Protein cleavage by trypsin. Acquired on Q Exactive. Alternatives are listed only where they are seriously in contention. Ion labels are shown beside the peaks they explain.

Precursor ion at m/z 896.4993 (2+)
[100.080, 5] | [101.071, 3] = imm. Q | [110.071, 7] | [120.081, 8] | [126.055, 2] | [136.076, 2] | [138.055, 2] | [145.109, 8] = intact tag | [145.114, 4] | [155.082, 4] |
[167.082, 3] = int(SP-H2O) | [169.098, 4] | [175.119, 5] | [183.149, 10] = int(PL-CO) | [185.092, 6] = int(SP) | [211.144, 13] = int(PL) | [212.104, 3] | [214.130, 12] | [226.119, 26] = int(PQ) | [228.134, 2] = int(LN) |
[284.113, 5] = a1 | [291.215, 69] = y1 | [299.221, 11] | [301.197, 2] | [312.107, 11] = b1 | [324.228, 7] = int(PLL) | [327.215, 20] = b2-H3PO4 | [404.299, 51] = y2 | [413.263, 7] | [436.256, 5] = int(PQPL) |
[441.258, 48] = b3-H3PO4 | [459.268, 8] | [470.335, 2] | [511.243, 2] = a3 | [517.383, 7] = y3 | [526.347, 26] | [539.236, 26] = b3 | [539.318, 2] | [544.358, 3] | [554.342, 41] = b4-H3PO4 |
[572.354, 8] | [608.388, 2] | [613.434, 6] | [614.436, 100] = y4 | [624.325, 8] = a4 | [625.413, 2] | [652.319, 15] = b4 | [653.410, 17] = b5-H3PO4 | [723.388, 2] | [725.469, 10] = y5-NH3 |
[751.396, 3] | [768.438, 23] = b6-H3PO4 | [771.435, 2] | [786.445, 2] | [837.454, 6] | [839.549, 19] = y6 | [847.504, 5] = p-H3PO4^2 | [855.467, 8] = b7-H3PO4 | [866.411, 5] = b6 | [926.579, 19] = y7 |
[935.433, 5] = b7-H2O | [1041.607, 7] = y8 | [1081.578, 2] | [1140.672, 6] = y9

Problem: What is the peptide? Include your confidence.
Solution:
- [+144.1021]-S[+79.9663]LNLVDSPQPLLK[+144.1021]: secure, 99%